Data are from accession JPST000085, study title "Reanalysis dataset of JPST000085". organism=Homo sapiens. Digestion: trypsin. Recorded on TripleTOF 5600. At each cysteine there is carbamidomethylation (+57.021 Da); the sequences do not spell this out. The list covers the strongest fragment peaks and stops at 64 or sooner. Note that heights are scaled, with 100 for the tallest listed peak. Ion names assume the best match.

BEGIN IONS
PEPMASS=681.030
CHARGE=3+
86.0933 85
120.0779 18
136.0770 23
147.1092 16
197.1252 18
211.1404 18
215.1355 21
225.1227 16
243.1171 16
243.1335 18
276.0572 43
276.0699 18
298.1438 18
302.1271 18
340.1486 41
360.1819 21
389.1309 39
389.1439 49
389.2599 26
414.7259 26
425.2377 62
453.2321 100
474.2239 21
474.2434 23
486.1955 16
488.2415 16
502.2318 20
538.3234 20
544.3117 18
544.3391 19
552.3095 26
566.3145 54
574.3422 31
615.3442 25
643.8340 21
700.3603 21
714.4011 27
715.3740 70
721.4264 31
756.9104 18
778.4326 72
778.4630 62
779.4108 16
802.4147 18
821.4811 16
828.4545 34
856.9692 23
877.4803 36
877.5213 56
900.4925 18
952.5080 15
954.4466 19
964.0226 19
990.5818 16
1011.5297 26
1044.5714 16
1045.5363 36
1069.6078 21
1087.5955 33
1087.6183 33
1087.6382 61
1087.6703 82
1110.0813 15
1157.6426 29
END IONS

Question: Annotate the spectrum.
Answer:
147.1092,y1
574.3422,y5
721.4264,y6
778.4326,y7
877.5213,y8
990.5818,y9
1087.6382,y10
544.3391,y10²⁺
225.1227,b2
340.1486,b3
453.2321,b4
566.3145,b5
954.4466,b8
900.4925,y16-NH3²⁺
197.1252,a2
425.2377,a4
538.3234,a5
389.1439,LCD internal
486.1955,CDIP internal
502.2318,DLLC internal
86.0933,imm(L/I)
120.0779,imm(F)

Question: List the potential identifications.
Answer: [-17.0265]-QLDLLCDIPLVGFINSLK
Confidence: near certain, 99%